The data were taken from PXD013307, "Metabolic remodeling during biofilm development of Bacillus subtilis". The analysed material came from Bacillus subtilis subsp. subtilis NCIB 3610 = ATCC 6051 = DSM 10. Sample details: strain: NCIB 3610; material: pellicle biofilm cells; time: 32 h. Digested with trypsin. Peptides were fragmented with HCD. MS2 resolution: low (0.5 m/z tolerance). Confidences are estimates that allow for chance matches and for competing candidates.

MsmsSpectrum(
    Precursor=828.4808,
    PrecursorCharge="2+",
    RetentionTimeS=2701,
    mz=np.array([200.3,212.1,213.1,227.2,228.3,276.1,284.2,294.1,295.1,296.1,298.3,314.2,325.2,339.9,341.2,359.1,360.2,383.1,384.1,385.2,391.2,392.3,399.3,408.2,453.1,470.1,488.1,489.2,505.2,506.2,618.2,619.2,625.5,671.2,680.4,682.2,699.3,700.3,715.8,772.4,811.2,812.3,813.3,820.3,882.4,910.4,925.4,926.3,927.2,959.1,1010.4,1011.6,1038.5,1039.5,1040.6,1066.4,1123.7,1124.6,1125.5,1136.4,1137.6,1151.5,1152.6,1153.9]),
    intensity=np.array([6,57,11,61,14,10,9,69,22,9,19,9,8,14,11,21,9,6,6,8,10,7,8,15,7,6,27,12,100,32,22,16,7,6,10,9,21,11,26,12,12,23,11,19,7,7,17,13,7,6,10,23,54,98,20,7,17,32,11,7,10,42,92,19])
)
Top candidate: IIATGSRPIELPNFK (prob. 0.99)
Theoretical neutral mass: 1654.9406 Da | Mass error: +3.9 ppm | Backbone bonds with an ion: 8 of 14 | Protein match: Dihydrolipoyl dehydrogenase (pdhD, P21880) | Position in protein: 144-158 | Species: Bacillus subtilis | Cleavage: one end was not made by the enzyme
Labelled peaks: 505.2 (y4), 294.1 (y2), 227.2 (b2), 1038.5 (b10), 1151.5 (b11), 506.2 (y4 iso1), 488.1 (y4-NH3), 618.2 (y5), 699.3 (b7), 298.3 (b3), 408.2 (y3), 489.2 (y4-NH3 iso1), 700.3 (b7 iso1), 391.2 (y3-NH3), 276.1 (y2-H2O), 399.3 (b4)